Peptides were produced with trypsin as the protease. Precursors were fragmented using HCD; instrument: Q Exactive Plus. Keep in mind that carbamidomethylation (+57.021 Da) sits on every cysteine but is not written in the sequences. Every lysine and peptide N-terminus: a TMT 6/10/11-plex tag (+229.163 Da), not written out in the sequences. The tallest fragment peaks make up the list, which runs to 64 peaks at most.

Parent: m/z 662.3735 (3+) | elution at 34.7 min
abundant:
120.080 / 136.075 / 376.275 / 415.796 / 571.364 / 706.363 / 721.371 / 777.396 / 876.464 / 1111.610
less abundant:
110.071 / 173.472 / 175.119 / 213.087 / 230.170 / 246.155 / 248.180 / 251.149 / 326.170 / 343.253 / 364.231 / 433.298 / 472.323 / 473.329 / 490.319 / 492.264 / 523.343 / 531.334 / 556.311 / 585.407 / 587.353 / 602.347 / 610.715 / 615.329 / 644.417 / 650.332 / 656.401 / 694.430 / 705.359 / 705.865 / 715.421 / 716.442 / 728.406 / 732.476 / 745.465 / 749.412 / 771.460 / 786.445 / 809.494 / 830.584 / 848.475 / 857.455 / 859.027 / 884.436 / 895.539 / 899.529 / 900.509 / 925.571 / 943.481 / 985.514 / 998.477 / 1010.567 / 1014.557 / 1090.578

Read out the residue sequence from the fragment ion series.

Neutral precursor mass: 1984.099 Da, from m/z 662.3735 at charge 3+.

Start at 19.018 (water plus a proton) and follow the y series from the C-terminus:
y1 175.119: +156.101 = R
y2 246.155: +71.036 = A
y4 472.323: +226.168 = maybe L/I + L/I
y5 585.407: +113.084 = L/I
y6 732.476: +147.069 = F
y7 895.539: +163.063 = Y
y8 1010.567: +115.028 = D
y9 1111.610: +101.043 = T
MH+ exceeds the last y ion by 873.50, corresponding to a stretch that the mass alone does not identify

b-ion ladder, read starting at the N-terminus, from a single proton (1.007):
b1 343.253: +342.246 = L/I with the terminal +229.16
b3 531.334: +188.081 = a gap consistent with G + M, or S + T
b4 644.417: +113.083 = L/I
b5 745.465: +101.048 = T
b? 1090.578: +345.113 = a stretch that the mass alone does not identify

Given the precursor mass, the b ion at 745.465 and the y ion at 1111.610 break bonds that are 129.04 apart: E

What the steps support is L{188.081}LTETDYFL{226.168}AR; they leave the rest open. L = Leu or Ile.

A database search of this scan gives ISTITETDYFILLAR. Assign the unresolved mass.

ST weighs 188.080, for the gap of 188.081.
LL weighs 226.168, for the gap of 226.168.
Calculated mass 1984.108 Da; observed 1984.099 Da.

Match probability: 99%
Assigned peaks:
F immonium	120.080
Y immonium	136.075
y1	175.119
tag ion	230.170
y2	246.155
b1	343.253
y4	472.323
b3	531.334
y9^2	556.311
y5	585.407
b4	644.417
y6	732.476
b5	745.465
y7	895.539
y8	1010.567
b8	1090.578
y9	1111.610
Further peaks fit a co-eluting peptide: FDVDAVPDLAQELGIR (3+), giving b2 492.264, y5 587.353, b4 706.363, b5 777.396, y7 786.445, b6 876.464, y8 899.529, y9 1014.557